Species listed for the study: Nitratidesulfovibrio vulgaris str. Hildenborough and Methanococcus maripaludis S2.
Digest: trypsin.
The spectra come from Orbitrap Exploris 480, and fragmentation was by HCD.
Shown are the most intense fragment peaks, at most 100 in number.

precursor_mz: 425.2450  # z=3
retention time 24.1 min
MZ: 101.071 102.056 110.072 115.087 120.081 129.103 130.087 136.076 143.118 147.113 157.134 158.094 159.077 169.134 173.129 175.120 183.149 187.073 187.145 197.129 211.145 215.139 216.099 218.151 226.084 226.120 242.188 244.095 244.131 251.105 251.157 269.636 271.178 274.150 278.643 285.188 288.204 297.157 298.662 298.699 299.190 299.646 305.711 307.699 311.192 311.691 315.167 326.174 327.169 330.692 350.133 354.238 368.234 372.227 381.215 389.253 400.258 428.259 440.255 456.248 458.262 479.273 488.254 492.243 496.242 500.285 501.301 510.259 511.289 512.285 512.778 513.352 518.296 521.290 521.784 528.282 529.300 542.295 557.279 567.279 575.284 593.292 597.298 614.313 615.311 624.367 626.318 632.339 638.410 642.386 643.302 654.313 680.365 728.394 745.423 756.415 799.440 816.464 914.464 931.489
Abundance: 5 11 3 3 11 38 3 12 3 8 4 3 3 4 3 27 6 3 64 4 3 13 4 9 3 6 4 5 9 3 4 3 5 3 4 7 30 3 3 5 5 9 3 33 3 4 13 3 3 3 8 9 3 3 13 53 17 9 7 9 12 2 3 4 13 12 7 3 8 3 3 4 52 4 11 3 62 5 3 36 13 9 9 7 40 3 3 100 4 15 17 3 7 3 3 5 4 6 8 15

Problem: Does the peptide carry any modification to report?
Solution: None.

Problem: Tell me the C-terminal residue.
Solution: It is arginine (R).

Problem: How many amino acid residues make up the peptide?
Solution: The peptide is 11 residues long.

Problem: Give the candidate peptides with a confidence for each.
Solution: TLKDAINETLR [high, 99%]

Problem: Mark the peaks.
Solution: y1 (175.12); y2 (288.20); y3 (389.25); y4 (518.30); y5 (632.34); y6 (745.42); y7 (816.46); y8 (931.49); b2 (215.14); b4 (458.26); b5 (529.30); b6 (642.39); y1-NH3 (158.09); y2-NH3 (271.18); y3-NH3 (372.23); y4-H2O (500.29); y5-NH3 (615.31); y6-NH3 (728.39); y7-NH3 (799.44); y8-NH3 (914.46); y9-H2O(2+) (521.29); y9-NH3(2+) (521.78); b2-H2O (197.13); b4-H2O (440.26); b5-H2O (511.29); a2 (187.15); a5 (501.30); int(DA-CO) (159.08); int(DA) (187.07); int(NE-CO) (216.10); int(NE-H2O) (226.08); int(LK) (242.19); int(NE) (244.10); int(KDA) (315.17); immonium E (102.06)
Probably mixed in: DKTFTIADYAK (3+), giving y1 (147.11); y2 (218.15); b2 (244.13); y3 (381.22); y4 (496.24); y5 (567.28); b5 (593.29); y6 (680.37)